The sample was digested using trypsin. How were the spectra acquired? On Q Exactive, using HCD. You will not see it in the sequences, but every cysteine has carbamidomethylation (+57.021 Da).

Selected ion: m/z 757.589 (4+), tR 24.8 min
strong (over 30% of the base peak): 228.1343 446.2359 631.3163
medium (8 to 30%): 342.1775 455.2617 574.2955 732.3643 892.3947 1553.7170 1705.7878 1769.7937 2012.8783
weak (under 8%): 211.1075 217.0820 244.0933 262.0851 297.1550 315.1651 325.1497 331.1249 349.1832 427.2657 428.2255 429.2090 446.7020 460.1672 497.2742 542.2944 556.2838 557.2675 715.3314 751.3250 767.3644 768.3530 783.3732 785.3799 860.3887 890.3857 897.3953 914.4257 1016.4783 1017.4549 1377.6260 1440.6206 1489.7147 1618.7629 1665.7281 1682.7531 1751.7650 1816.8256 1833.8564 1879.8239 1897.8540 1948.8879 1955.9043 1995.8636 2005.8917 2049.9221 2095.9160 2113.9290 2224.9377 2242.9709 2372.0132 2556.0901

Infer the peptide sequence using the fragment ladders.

For the precursor at m/z 757.589 in charge state 4+, the neutral mass is 3026.327 Da.

With water plus a proton (19.018) as the starting point, the y ladder from the C-terminus reads:
y? 349.1832: +330.1654 = a gap of unknown composition
y? 446.2359: +97.0527 = P
y? 574.2955: +128.0596 = Q
y? 631.3163: +57.0208 = G
y? 732.3643: +101.0480 = T
y? 892.3947: +160.0304 = C(+57.02)
y? 1440.6206: +548.2259 = a gap of unknown composition
y? 1553.7170: +113.0964 = L/I
y? 1682.7531: +129.0361 = E
y? 1769.7937: +87.0406 = S
y? 1897.8540: +128.0603 = Q
y? 2012.8783: +115.0243 = D
y? 2113.9290: +101.0507 = T
y? 2242.9709: +129.0419 = E
y? 2372.0132: +129.0423 = E
Remaining mass between the last y ion and MH+: 655.32 = a gap of unknown composition

The b ions, taken from the N-terminus, build up from a proton (1.007):
b2 228.1343: +227.1270 = a gap that fits A + R, or L/I + N, or Q + V (order open)
b3 342.1775: +114.0432 = N
b4 455.2617: +113.0842 = L/I
b5 542.2944: +87.0327 = S
b7 785.3799: +243.0855 = a gap that fits D + Q, or E + N, or G + W (order open)
b8 914.4257: +129.0458 = E

b 542.2944 plus y 2372.0132 differs from the neutral mass plus two protons by 114.03 = N

Together the steps give [227.1270 Da]NLSNEETDQSEL[548.2259 Da]CTGQP[330.1654 Da], with each open stretch written as its mass. Read L as L or I.

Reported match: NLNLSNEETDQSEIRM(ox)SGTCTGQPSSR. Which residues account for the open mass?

227.1270 = NL (calculated 227.127)
548.2259 = RM(ox)SGT (calculated 548.238)
330.1654 = SSR (calculated 330.165)
Total: 3026.331 Da calculated, 3026.327 Da from the precursor.

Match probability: 99%
What each peak is:
b2-NH3: 211.11
internal TD: 217.08
b2: 228.13
internal NE: 244.09
internal TC: 262.09
internal NLS-H2O: 297.16
internal NLS: 315.17
b3-NH3: 325.15
internal SNE: 331.12
b3: 342.18
y3: 349.18
a4: 427.27
y4-H2O: 428.23
y4-NH3: 429.21
y4: 446.24
y8 2+: 446.70
b4: 455.26
internal SNEE: 460.17
b5: 542.29
y5-H2O: 556.28
y5-NH3: 557.27
y5: 574.30
y6: 631.32
y7-NH3: 715.33
y7: 732.36
b7-H2O: 767.36
b7-NH3: 768.35
b7: 785.38
y8: 892.39
b8-NH3: 897.40
b8: 914.43
y13: 1440.62
y14-CH4SO: 1489.71
y14: 1553.72
y15-CH4SO: 1618.76
y15-NH3: 1665.73
y15: 1682.75
y16-CH4SO: 1705.79
y16: 1769.79
y17-CH4SO: 1833.86
y17: 1897.85
y18-CH4SO: 1948.89
y18-NH3: 1995.86
y18: 2012.88
y19-CH4SO: 2049.92
y19-H2O: 2095.92
y19: 2113.93
y20: 2242.97
y21: 2372.01